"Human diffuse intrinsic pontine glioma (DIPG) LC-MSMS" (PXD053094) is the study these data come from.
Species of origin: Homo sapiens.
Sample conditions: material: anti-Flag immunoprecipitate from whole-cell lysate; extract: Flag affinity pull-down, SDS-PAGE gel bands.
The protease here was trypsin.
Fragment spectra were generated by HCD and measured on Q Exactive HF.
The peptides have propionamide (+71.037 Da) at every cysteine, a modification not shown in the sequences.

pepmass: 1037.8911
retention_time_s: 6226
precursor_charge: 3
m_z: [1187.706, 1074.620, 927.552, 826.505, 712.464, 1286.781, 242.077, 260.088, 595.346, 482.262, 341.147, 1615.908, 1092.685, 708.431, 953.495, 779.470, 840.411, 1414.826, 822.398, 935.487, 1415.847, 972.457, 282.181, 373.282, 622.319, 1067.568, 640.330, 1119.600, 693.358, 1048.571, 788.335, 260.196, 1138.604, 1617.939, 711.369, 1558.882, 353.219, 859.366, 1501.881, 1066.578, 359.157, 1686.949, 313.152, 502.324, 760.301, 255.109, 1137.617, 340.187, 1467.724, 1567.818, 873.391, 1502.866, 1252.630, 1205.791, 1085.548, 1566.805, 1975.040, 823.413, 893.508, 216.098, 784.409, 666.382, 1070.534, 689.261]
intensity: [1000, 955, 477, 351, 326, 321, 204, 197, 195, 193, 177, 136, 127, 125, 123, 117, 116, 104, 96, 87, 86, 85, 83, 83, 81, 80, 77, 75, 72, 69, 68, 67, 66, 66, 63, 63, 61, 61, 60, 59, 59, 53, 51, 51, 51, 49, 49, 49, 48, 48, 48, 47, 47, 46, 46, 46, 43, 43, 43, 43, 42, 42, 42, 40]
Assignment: no reliable match